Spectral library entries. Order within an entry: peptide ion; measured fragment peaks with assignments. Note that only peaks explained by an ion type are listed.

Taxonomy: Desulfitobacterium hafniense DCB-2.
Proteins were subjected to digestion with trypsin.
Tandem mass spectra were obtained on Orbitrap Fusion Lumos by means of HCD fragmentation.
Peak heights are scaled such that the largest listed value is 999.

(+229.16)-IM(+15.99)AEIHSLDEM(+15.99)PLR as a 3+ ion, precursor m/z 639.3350
110.07 999 immonium H
175.12 284 y1
230.17 807 tag ion
315.26 308 a1
343.26 189 b1
368.23 183 y3-NH3
385.26 131 y3
468.29 211 y4-CH4SO
490.29 106 b2
497.33 142 b3-CH4SO
561.33 175 b3
597.34 300 y5-CH4SO
626.37 707 b4-CH4SO
690.37 587 b4
712.36 256 y6-CH4SO
739.46 335 b5-CH4SO
803.46 337 b5
825.45 302 y7-CH4SO
912.48 798 y8-CH4SO
976.48 142 y8
1049.54 163 y9-CH4SO
How sure: very strong, 99%

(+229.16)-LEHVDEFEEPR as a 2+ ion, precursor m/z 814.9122
110.07 101 immonium H
120.08 34 immonium F
158.09 61 y1-NH3
175.12 262 y1
209.14 41 internal-HV-CO
230.17 527 tag ion
237.14 39 internal-HV
245.08 44 internal-DE
249.10 72 internal-EH-H2O
254.16 33 y2-H2O
255.15 305 y2-NH3
267.11 83 internal-EH
272.17 999 y2
277.12 38 internal-EF
315.26 159 a1
343.26 197 b1
352.16 40 internal-HVD
366.18 84 internal-EHV
401.22 102 y3
412.23 181 b5 2+
444.30 104 a2
472.30 330 b2
476.75 165 b6 2+
481.21 49 internal-EHVD
530.26 31 y4
550.29 52 b7 2+
581.36 141 a3
609.36 310 b3
677.33 129 y5
708.43 116 b4
788.36 41 y6-H2O
806.37 329 y6
823.46 259 b5
904.37 39 y7-NH3
921.40 150 y7
924.50 35 a6
952.50 172 b6
1020.47 118 y8
1071.57 71 a7
1099.57 108 b7
1157.53 254 y9
1200.62 55 a8
1228.61 113 b8
1286.57 131 y10
1329.66 54 a9
1357.66 94 b9
How sure: very strong, 99%

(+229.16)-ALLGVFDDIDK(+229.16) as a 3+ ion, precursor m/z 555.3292
120.08 546 immonium F
201.12 102 internal-DI-CO
203.07 17 internal-DD-CO
229.12 16 internal-DI
230.17 238 tag ion
231.06 28 internal-DD
235.11 61 internal-FD-CO
263.10 154 internal-FD
273.21 54 a1
301.21 210 b1
359.25 10 y1-NH3
376.28 585 y1
378.13 147 internal-FDD
386.30 76 a2
414.29 338 b2
473.30 21 y2-H2O
491.31 955 y2
499.38 39 a3
527.38 256 b3
584.40 999 b4
604.39 172 y3
655.48 174 a5
683.47 451 b5
719.42 118 y4
816.44 17 y5-H2O
830.54 24 b6
834.45 98 y5
945.57 33 b7
981.52 19 y6
1060.59 122 b8
1061.60 126 b8 13C
How sure: very strong, 99%